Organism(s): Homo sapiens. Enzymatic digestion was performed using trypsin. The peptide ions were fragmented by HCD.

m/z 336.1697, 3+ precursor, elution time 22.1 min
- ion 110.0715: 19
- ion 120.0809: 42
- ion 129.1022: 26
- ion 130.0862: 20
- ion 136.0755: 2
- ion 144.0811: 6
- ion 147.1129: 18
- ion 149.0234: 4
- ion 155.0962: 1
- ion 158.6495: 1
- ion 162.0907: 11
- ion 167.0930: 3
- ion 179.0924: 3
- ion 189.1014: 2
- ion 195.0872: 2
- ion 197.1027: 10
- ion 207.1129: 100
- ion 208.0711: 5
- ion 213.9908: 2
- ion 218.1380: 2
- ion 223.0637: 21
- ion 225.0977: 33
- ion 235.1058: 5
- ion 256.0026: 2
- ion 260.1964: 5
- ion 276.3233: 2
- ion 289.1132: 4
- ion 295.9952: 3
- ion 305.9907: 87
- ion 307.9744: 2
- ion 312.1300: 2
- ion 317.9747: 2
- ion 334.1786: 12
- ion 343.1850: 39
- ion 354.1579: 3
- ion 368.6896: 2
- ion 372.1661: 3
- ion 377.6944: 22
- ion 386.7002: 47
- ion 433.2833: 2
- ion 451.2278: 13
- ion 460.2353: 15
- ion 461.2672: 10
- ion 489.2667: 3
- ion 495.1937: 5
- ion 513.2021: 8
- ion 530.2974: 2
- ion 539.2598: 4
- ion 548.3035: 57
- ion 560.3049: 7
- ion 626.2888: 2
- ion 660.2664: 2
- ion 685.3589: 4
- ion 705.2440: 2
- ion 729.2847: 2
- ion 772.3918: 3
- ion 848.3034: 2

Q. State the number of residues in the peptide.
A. The peptide has 9 residues.

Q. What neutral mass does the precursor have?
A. Take the m/z, subtract 1.00728, multiply what remains by 3, and you get 1005.487 Da.

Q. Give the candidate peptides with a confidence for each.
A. SFSHSSNLK
Confidence: firm, 99%

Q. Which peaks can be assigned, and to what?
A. imm. H (110.0715) | imm. F (120.0809) | y1-18 (129.1022) | y1-17 (130.0862) | y1 (147.1129) | int(SH-28) (197.1027) | a2 (207.1129) | int(SH) (225.0977) | b2 (235.1058) | y2 (260.1964) | int(SSN) (289.1132) | int(SHS) (312.1300) | y6-18(2+) (334.1786) | y6(2+) (343.1850) | int(FSH-18) (354.1579) | int(FSH) (372.1661) | y7-18(2+) (377.6944) | y7(2+) (386.7002) | y8-18(2+) (451.2278) | y8(2+) (460.2353) | y4 (461.2672) | y5-18 (530.2974) | y5 (548.3035) | y6 (685.3589) | b7-18 (729.2847) | y7 (772.3918)

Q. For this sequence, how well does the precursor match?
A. The error is -0.7 ppm relative to the theoretical m/z of 336.1699.